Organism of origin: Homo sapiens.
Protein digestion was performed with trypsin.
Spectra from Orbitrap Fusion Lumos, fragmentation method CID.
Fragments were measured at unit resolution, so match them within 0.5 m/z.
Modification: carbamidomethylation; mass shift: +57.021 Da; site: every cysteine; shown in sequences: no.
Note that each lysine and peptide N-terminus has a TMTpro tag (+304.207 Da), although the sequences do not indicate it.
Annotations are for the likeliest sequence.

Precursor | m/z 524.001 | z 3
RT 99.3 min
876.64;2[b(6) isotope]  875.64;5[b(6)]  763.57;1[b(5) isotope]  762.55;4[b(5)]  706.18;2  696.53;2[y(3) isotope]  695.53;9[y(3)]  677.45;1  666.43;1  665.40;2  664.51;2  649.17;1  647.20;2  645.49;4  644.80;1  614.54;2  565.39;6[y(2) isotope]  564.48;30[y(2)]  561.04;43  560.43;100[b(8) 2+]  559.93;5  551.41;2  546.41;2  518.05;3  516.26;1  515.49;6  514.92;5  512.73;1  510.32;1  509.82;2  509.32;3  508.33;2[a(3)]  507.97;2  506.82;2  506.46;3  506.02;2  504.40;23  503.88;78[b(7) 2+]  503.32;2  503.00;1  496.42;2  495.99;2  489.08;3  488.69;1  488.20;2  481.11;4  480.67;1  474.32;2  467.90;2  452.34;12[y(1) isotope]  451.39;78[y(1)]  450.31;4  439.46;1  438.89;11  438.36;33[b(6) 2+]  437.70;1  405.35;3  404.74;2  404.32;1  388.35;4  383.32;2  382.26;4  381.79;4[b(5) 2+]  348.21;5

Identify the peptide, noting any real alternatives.
1. GSSLLLMLK	very high, 99%